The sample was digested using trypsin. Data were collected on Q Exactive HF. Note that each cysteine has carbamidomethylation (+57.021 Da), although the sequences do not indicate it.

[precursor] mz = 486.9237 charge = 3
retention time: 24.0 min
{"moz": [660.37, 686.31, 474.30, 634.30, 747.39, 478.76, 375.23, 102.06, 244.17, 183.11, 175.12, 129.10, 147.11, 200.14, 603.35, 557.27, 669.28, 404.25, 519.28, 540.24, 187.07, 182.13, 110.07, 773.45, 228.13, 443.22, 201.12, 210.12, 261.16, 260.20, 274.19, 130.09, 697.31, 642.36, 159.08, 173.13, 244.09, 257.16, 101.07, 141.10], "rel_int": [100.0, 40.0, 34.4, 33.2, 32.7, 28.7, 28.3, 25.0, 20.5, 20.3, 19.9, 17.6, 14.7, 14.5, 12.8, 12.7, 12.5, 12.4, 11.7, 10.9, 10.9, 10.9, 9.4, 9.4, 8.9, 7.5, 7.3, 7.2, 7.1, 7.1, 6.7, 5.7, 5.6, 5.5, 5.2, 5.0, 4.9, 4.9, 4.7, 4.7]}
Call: KNAENELGEVTVR (98%)
Formula: C60H103N19O23
Monoisotopic mass: 1457.7474 Da
Cleavages seen: 9 of 12
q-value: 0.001
Order taken from the database: K1-E4
Fragment matches:
175.12 → y1
274.19 → y2
375.23 → y3
474.30 → y4
603.35 → y5
660.37 → y6
773.45 → y7
443.22 → b4
557.27 → b5
686.31 → b6
257.16 → y2-NH3
642.36 → y6-H2O
540.24 → b5-NH3
669.28 → b6-NH3
159.08 → internal-GE-CO
173.13 → internal-VT-CO
183.11 → internal-VT-H2O
187.07 → internal-GE
201.12 → internal-VT
244.09 → internal-EN
102.06 → imm. E